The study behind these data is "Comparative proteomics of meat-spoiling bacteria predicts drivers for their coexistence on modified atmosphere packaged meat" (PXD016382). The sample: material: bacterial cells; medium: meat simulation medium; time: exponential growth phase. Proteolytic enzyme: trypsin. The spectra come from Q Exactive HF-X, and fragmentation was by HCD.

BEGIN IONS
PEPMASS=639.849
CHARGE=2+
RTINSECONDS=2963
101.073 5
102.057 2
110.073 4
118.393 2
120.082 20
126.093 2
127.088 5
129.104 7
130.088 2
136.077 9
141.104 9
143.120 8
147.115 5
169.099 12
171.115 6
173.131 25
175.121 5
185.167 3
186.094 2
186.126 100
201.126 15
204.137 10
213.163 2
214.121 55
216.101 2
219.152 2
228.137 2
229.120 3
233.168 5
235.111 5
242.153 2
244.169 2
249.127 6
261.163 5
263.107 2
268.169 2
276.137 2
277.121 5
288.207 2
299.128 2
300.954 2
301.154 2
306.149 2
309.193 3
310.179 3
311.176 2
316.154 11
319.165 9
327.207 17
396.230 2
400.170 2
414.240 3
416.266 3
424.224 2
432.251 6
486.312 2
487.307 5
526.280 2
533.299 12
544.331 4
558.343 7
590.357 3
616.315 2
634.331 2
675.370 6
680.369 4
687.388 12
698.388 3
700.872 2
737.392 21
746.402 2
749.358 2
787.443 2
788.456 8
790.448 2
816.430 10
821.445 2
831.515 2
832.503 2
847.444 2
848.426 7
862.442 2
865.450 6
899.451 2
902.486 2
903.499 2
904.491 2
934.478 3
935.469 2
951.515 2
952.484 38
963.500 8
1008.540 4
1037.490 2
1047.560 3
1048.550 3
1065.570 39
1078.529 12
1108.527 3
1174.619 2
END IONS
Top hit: NVLSQGFTLDGK
Assignment confidence: very high
PTMs: none | Matched intensity: 64% | Bond coverage: 10 of 11 | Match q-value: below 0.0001 | Order not shown by the fragments: N1-V2
Peaks accounted for: 101.073 Q immonium, 120.082 F immonium, 129.104 y1-H2O, 130.088 y1-NH3, 147.115 y1, 173.131 internal-LS-CO, 185.167 internal-VL-CO, 186.126 a2, 201.126 internal-LS, 204.137 y2, 213.163 internal-VL, 214.121 b2, 216.101 internal-SQ, 229.120 internal-LD, 249.127 internal-FT, 301.154 y3-H2O, 306.149 internal-GFT, 309.193 b3-H2O, 310.179 b3-NH3, 319.165 y3, 327.207 b3, 396.230 b4-H2O, 414.240 b4, 424.224 y8-H2O^2, 432.251 y4, 533.299 y5, 680.369 y6, 737.392 y7, 847.444 b8, 848.426 y8-NH3, 865.450 y8, 934.478 y9-H2O, 952.484 y9, 1047.560 y10-H2O, 1048.550 y10-NH3, 1065.570 y10